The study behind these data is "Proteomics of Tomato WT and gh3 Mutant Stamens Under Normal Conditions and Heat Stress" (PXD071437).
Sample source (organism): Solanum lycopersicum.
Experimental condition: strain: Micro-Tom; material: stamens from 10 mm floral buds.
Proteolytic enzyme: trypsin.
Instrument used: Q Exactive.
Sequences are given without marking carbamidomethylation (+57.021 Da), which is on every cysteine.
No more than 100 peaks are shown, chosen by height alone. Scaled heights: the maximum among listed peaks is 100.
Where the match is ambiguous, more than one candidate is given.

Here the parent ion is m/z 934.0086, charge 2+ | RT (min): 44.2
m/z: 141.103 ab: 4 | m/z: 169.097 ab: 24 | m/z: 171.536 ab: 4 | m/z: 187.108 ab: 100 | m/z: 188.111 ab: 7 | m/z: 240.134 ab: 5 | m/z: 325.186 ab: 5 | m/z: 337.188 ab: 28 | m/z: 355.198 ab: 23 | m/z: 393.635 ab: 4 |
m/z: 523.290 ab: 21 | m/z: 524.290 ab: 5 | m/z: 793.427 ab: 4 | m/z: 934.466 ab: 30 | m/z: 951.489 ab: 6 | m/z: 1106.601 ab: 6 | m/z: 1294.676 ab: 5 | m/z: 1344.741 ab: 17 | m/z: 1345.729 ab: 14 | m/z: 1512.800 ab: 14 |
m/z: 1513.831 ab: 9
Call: LAQGPGEKPVQPAAPAPAPA
Confidence: 60%
Alternatives: another sequence or form 40%
Matched peaks:
169.097  y2-H2O
187.108  y2
188.111  y2 13C
240.134  y3-H2O
325.186  internal PVQ
337.188  y4-H2O
355.198  y4
523.290  y6
524.290  y6 13C
1344.741  b14
1512.800  b16